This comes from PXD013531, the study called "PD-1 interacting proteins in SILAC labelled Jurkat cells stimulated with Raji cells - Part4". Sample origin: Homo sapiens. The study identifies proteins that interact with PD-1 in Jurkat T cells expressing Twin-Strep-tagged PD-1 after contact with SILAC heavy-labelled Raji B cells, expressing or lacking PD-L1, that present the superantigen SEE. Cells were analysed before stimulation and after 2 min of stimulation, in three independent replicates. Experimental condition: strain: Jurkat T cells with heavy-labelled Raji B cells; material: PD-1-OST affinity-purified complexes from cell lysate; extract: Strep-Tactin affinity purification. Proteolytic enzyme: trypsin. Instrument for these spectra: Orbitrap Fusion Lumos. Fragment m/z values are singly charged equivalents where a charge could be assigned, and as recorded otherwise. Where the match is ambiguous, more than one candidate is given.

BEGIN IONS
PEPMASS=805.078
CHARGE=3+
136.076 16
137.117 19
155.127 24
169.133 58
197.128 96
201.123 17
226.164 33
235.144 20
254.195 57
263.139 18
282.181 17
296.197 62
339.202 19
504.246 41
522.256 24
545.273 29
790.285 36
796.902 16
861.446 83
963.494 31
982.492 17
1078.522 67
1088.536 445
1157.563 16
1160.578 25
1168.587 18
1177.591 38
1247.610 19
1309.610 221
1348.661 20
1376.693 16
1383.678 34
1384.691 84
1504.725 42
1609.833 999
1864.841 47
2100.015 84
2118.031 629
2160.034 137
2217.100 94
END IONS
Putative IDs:
1. VPVPEDK[Label:13C(6)15N(2)]YTAQVDAEEK[Label:13C(6)15N(2)]EDVK[Label:13C(6)15N(2)], 90%
Chemical formula: C86[13C]18H165N19[15N]6O39 | Bond coverage: 8 of 20 | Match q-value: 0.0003 | Source protein: ATP synthase peripheral stalk subunit d, mitochondrial (ATP5PD, O75947) | Position in protein: 79-99
Annotation: 136.076 -> Imm-Y; 137.117 -> y1-18; 155.127 -> y1; 169.133 -> a2; 197.128 -> b2; 254.195 -> y2; 296.197 -> b3; 963.494 -> y8; 1078.522 -> y9; 1177.591 -> y10; 1376.693 -> y12; 2100.015 -> y18-18; 2118.031 -> y18; 2160.034 -> b19; 2217.100 -> y19